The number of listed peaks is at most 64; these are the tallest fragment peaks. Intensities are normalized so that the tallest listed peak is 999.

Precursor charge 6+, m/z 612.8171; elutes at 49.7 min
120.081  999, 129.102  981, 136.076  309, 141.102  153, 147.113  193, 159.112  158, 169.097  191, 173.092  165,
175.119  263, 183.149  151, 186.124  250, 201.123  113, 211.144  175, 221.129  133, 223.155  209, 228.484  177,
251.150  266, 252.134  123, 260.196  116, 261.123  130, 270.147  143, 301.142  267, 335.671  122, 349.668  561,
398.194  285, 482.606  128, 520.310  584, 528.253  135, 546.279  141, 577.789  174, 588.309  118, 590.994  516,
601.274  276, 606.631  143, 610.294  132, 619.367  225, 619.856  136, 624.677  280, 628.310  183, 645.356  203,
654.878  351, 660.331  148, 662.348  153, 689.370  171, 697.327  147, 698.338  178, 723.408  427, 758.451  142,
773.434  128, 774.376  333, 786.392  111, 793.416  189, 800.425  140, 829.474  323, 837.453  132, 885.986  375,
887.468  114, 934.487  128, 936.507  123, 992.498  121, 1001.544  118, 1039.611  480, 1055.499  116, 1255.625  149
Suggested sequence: MSREPPPPYVTPATFETPEVHAGTGVVGNKPRPR
Probability correct: 90%
Runners-up: none
Calculated monoisotopic mass: 3670.8678 Da | Explained intensity: 49% | Protein match: Splicing factor ESS-2 homolog (ESS2, Q96DF8) | Taxon: Homo sapiens | Observed mass: 3670.859 Da | Stretches of unproven order: M1-P5, P8-Y9, P12-E16, E19-V20, G23-P33
Peak assignments:
120.081  999 immonium F, 129.102  981 ?, 136.076  309 immonium Y, 141.102  153 internal PA-CO, 147.113  193 ?, 159.112  158 ?, 169.097  191 internal PA, 173.092  165 internal AT,
175.119  263 y1, 183.149  151 ?, 186.124  250 ?, 201.123  113 internal VT, 211.144  175 ?, 221.129  133 ?, 223.155  209 ?, 228.484  177 ?,
251.150  266 ?, 252.134  123 internal TPA-H2O, 260.196  116 ?, 261.123  130 internal PY, 270.147  143 internal TPA, 301.142  267 b5 2+, 335.671  122 ?, 349.668  561 b6 2+,
398.194  285 b7 2+, 482.606  128 y14 3+, 520.310  584 ?, 528.253  135 b9 2+, 546.279  141 ?, 577.789  174 b10 2+, 588.309  118 ?, 590.994  516 y17 3+,
601.274  276 b5, 606.631  143 ?, 610.294  132 ?, 619.367  225 y12 2+, 619.856  136 ?, 624.677  280 y18 3+, 628.310  183 b11 2+, 645.356  203 ?,
654.878  351 y13 2+, 660.331  148 ?, 662.348  153 ?, 689.370  171 ?, 697.327  147 ?, 698.338  178 ?, 723.408  427 y14 2+, 758.451  142 ?,
773.434  128 ?, 774.376  333 ?, 786.392  111 ?, 793.416  189 ?, 800.425  140 ?, 829.474  323 ?, 837.453  132 y16 2+, 885.986  375 y17 2+,
887.468  114 ?, 934.487  128 ?, 936.507  123 y18 2+, 992.498  121 ?, 1001.544  118 ?, 1039.611  480 ?, 1055.499  116 b9, 1255.625  149 b11

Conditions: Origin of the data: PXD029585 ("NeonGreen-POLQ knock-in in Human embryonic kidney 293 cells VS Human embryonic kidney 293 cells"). The analysed material came from Homo sapiens. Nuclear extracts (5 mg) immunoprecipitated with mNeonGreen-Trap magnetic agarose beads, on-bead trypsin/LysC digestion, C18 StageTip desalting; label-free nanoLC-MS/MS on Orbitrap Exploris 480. The sample: strain: HEK-293T; material: nuclear extract; extract: mNeonGreen-Trap immunoprecipitation. The proteins had been digested by trypsin. The spectra come from Orbitrap Exploris 480, and fragmentation was by HCD.